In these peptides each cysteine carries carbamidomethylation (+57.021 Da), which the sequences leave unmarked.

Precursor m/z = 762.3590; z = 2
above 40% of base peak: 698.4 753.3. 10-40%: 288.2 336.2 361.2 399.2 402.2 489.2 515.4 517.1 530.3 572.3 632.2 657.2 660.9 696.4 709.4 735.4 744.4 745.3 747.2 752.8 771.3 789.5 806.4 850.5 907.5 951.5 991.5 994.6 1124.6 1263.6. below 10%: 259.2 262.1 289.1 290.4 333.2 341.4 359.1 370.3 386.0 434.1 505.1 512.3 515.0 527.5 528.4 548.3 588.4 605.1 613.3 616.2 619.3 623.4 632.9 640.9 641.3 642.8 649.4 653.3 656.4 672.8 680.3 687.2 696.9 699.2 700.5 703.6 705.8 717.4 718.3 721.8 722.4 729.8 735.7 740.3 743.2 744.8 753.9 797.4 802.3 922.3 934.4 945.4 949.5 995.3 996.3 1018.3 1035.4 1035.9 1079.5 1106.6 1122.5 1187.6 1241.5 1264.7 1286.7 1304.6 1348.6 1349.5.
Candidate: ISNMEVM[+15.9949]DVQVSR
Probability correct: 0.85
Could also be: EAEEASTAYGLQVR [0.05]
More than one peptide fits the precursor and some of the fragments.
Modifications: oxidation on M7
Chemical formula: C61H106N18O23S2
Calculated monoisotopic mass: 1522.7120 Da
Error: -5.6 ppm
Bonds covered: 7 of 12
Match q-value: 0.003
From protein: Transglutaminase-like domain-containing protein (AB1Y20_016598, A0AB34IC40)
Location: 119-131
Taxon: Prymnesium parvum
Residues whose order the peaks leave open: I1-E5, M7-D8
Annotation (first sequence): y2 at 262.1, y3 at 361.2, y4 at 489.2, y5 at 588.4, y7 at 850.5, y8 at 949.5, b9 at 1035.4, b12 at 1349.5, b6-H2O at 656.4, b6-NH3 at 657.2, b9-NH3 at 1018.3, precursor-H2O^2+ at 753.3

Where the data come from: Sampled organism(s): Prymnesium parvum. The sample: strain: 12B1; material: lyophilized cell pellet; extract: tryptic peptides (urea/SDS lysate). Proteolysis: trypsin. Instrument: Orbitrap Fusion; fragmentation: CID. Fragment tolerance: 0.5 m/z.